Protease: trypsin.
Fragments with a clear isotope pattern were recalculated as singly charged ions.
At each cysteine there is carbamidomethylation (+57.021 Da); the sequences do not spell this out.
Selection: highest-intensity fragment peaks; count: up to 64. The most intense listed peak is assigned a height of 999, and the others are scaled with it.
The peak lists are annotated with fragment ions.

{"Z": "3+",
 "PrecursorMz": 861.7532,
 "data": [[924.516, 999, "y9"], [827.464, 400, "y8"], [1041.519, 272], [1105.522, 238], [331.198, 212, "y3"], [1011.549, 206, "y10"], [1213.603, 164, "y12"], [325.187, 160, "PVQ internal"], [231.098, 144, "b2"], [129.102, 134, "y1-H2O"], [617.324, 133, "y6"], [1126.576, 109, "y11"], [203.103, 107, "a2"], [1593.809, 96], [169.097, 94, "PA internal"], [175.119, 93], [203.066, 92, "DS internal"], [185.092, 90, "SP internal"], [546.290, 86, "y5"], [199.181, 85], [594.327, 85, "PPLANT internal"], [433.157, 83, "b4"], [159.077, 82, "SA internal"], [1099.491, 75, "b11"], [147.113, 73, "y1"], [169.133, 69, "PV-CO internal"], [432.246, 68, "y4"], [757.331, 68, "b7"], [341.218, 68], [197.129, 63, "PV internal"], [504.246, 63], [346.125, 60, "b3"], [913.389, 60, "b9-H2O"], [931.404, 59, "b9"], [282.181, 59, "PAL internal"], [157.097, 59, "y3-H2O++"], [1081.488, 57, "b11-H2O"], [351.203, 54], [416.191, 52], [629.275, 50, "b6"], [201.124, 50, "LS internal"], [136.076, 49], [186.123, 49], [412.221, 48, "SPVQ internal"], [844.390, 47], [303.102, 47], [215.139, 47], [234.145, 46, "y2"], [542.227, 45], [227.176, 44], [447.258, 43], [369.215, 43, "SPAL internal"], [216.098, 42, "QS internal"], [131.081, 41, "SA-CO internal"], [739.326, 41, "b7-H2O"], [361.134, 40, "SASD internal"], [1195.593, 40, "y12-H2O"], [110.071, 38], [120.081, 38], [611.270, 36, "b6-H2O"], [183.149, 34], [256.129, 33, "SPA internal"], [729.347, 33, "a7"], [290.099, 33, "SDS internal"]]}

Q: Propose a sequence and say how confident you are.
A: TEDSPVQSSPALSASDSPPLANTPSK, probability 0.99